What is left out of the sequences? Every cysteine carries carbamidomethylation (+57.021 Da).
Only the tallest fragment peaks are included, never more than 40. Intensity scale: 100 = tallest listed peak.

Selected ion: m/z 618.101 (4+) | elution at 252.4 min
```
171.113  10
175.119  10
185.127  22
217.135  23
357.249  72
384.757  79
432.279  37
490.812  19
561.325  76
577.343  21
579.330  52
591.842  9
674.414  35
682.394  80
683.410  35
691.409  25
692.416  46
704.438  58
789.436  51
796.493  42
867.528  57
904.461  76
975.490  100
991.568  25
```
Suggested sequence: GIVKEVDAKGAIVTLADDIEATLK - probable
Modifications: none; Elemental formula: C109H189N27O37; Intensity explained: 48%; Cleavages seen: 8 of 23; Species: Pseudomonas putida; Measured neutral mass: 2468.375 Da
Peak labels:
```
171.113  10 [b2]
175.119  10 [n/a]
185.127  22 [internal AI]
217.135  23 [n/a]
357.249  72 [n/a]
384.757  79 [n/a]
432.279  37 [y4]
490.812  19 [n/a]
561.325  76 [y5]
577.343  21 [n/a]
579.330  52 [n/a]
591.842  9 [n/a]
674.414  35 [y6]
682.394  80 [b14-18^2+]
683.410  35 [n/a]
691.409  25 [b14^2+]
692.416  46 [n/a]
704.438  58 [n/a]
789.436  51 [y7]
796.493  42 [n/a]
867.528  57 [n/a]
904.461  76 [y8]
975.490  100 [y9]
991.568  25 [n/a]
```

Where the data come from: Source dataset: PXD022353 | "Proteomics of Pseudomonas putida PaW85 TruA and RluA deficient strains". Origin (species): Pseudomonas putida KT2440. Experimental condition: strain: PaW85 (KT2440 isogenic); material: whole cells; genotype: rluA deletion; medium: M9 glucose + casamino acids; time: mid-log phase. Proteins were proteolysed with trypsin. What were the spectra measured on? LTQ Orbitrap XL.